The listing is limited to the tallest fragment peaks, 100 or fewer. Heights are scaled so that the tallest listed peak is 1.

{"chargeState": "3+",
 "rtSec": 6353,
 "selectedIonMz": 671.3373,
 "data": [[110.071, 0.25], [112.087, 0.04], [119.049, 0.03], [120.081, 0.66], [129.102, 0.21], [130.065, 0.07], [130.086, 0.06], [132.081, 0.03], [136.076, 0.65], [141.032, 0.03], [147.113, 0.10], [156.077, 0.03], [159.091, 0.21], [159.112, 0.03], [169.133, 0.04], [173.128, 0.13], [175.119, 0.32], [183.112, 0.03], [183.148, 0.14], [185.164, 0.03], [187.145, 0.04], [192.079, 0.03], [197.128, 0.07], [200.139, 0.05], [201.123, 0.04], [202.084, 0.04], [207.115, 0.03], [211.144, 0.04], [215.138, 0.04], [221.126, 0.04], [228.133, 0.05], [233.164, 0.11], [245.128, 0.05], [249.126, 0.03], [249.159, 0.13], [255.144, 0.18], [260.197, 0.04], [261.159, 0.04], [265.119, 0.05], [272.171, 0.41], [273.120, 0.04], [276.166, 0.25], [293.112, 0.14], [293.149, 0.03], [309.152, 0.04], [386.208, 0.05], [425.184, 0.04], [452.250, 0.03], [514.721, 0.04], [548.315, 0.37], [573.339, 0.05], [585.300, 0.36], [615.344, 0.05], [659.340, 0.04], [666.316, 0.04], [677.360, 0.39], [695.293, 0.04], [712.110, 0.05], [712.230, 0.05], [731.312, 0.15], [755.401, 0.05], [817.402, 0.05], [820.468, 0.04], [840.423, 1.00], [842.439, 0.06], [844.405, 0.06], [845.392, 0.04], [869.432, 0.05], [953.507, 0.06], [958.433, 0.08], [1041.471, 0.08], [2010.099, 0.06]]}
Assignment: IFMHSDLNTLYEYIPR
Posterior probability: 99%
PTMs: none
Elemental formula: C93H138N22O26S
Theoretical neutral mass: 2010.9873 Da
Precursor error: +1.4 ppm
Share of listed intensity explained: 65%
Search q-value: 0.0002
From protein: Alpha-tocopherol transfer protein-like (LOC551761, A0A7M7RA90)
Position in protein: 223-238
Order not shown by the fragments: I1-F2, M3-D6, Y13-I14
Interpreted peaks: 175.119 [y1]; 272.171 [y2]; 548.315 [y4]; 677.360 [y5]; 840.423 [y6]; 953.507 [y7]; 261.159 [b2]; 731.312 [b6]; 844.405 [b7]; 958.433 [b8]; 255.144 [y2-NH3]; 659.340 [y5-H2O]; 1041.471 [b9-H2O]; 233.164 [a2]; 183.148 [internal IP-CO]; 187.145 [internal TL-CO]; 197.128 [internal TL-H2O]; 200.139 [internal LN-CO]; 211.144 [internal IP]; 215.138 [internal TL]; 228.133 [internal LN]; 265.119 [internal YE-CO]; 293.112 [internal YE]; 110.071 [immonium H]; 112.087 [immonium R-NH3]; 120.081 [immonium F]; 136.076 [immonium Y]

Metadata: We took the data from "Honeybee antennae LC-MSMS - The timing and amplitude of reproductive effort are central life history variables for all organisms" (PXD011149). The origin of the sample is Apis mellifera. The study asks why honey bees selected for royal jelly production raise far more queens, focusing on sensory differences in nurse bees. Antennal proteomes of nurse bees from unselected Italian bees and royal jelly bees (3 colonies each) were compared by label-free quantification. The protease used was trypsin. Instrument: Q Exactive.